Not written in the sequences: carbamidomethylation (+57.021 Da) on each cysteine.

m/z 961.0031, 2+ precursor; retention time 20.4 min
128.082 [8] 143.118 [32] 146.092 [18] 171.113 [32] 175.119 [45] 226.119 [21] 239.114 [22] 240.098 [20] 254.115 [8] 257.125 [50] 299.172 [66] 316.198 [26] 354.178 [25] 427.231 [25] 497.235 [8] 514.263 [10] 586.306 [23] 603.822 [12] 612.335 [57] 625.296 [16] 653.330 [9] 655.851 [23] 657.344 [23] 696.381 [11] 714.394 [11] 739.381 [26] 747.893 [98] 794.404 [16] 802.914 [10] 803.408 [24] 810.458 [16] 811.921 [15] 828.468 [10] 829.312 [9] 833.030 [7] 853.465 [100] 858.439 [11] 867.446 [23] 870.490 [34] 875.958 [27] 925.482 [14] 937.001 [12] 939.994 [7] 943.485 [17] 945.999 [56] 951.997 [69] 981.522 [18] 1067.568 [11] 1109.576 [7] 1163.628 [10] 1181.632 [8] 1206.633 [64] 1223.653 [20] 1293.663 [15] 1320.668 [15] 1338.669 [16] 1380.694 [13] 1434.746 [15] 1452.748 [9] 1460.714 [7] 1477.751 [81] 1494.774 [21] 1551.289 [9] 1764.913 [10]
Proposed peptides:
1. AVQQPSSPQQPVAGSQRR, highly likely
Elemental formula: C79H133N29O27
Calculated monoisotopic mass: 1919.9926 Da
Precursor mass error: -0.5 ppm
Intensity explained: 73%
Backbone bonds with an ion: 8 of 17
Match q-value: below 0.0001
Protein match: Mitogen-activated protein kinase kinase kinase 1 (Map3k1, P53349)
Position in protein: 512-529
Species: Mus musculus
Precursor neutral mass: 1919.992 Da
Order not shown by the fragments: P5-S6, P8-Q10, P11-R17
Fragment ions: y1+ (175.119); y8+ (870.490); y11+ (1223.653); y11++ (612.335); y12++ (655.851); y14+ (1494.774); y14++ (747.893); y15++ (811.921); y16++ (875.958); y17++ (925.482); b2+ (171.113); b3+ (299.172); b4+ (427.231); y5-NH3+ (586.306); y6-NH3+ (657.344); y8-NH3+ (853.465); y9-NH3+ (981.522); y10-NH3+ (1109.576); y11-NH3+ (1206.633); y11-NH3++ (603.822); y12-NH3+ (1293.663); y13-NH3+ (1380.694); y14-NH3+ (1477.751); y14-NH3++ (739.381); y15-H2O++ (802.914); y15-NH3++ (803.408); y16-NH3++ (867.446); a2+ (143.118); parent-H2O++ (951.997); int QP (226.119); int QQ (257.125); int QQP (354.178); int PSSPQ (497.235); int PSSPQQ (625.296)

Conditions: The sample was obtained from Mus musculus. Sample conditions: material: keratinocytes; genotype: Cre-inducible TurboID-MAP3K1 transgenic. The protein sample was treated with trypsin for digestion. Fragmentation: HCD; instrument: Orbitrap Eclipse.